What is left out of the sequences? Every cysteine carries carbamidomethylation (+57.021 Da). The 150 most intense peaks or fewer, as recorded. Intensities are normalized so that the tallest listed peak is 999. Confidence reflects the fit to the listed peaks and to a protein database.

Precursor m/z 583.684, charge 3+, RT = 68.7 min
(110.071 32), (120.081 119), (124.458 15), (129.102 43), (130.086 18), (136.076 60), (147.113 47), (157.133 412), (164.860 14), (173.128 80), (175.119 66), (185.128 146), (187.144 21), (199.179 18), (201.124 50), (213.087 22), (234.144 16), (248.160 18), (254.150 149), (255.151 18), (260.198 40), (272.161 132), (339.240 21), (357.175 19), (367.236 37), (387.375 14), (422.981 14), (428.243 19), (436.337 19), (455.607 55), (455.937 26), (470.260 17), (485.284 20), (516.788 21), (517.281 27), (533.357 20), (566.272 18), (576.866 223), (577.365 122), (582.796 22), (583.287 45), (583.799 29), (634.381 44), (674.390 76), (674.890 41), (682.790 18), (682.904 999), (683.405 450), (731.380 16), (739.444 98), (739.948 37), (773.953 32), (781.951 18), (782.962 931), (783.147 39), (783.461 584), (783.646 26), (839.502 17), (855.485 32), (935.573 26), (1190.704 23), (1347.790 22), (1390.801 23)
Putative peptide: AISIPDSLGRLPLGIAR
Probability: 0.99
Mods: none
Chemical formula: C78H137N23O22
Bonds covered: 8 of 16
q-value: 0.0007
Neutral mass: 1748.030 Da
Interpreted peaks: 175.119 [y1 +R], 576.866 [y11^2], 634.381 [y12^2 +D], 682.904 [y13^2 +P], 739.444 [y14^2 +I], 782.962 [y15^2 +S], 839.502 [y16^2 +I], 185.128 [b2 +AI], 272.161 [b3 +S], 1390.801 [b14], 935.573 [y9-NH3], 1347.790 [y13-NH3], 674.390 [y13-NH3^2], 773.953 [y15-H2O^2], 254.150 [b3-H2O], 367.236 [b4-H2O], 157.133 [a2], 173.128 [int. IS-CO], 201.124 [int. IS], 213.087 [int. PD], 255.151 [b3-H2O M+1], 577.365 [y11^2 M+1], 674.890 [y13-NH3^2 M+1], 683.405 [y13^2 M+1], 739.948 [y14^2 M+1], 783.461 [y15^2 M+1]

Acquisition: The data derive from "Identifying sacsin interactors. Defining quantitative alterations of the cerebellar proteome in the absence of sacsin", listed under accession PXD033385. Species listed for the study: Homo sapiens and Mus musculus. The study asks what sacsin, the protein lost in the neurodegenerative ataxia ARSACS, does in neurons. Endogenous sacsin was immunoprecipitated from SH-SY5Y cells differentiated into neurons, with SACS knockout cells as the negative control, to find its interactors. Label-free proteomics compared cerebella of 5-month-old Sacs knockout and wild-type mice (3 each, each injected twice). Experimental condition: strain: C57BL/6; material: cerebellum; genotype: Sacs knockout; extract: whole tissue lysate (8 M urea); method: Orbitrap Exploris 480. The digesting enzyme was trypsin. Which fragmentation method? HCD.